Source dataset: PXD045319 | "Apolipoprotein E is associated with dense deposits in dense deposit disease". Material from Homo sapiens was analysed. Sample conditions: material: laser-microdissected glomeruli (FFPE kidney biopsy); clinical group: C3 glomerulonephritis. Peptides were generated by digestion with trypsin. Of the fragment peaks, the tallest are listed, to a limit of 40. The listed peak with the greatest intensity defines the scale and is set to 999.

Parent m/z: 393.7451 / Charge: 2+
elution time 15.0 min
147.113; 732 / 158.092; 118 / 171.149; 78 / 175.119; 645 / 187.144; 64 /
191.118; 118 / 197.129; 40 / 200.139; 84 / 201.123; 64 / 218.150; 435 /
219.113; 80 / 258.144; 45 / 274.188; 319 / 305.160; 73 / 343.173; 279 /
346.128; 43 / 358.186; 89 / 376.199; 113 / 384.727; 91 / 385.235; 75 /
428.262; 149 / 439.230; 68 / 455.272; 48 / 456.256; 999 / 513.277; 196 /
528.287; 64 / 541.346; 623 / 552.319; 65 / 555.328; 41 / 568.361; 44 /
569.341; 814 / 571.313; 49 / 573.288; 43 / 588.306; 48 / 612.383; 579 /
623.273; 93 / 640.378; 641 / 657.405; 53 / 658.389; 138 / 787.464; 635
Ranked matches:
1. RGEIIAK: 0.98
Modifications: none; Precursor error: -0.4 ppm; Matched intensity: 62%; Species: Homo sapiens; Observed mass: 785.476 Da; Residues whose order the peaks leave open: R1-E3
Peak assignments: y1 = 147.113, y2-H2O = 200.139, y2-NH3 = 201.123, y2 = 218.150, b3 = 343.173, precursor-NH3++ = 385.235, a4 = 428.262, b4-NH3 = 439.230, b4 = 456.256, a5 = 541.346, b5-NH3 = 552.319, b5 = 569.341, a6 = 612.383, b6 = 640.378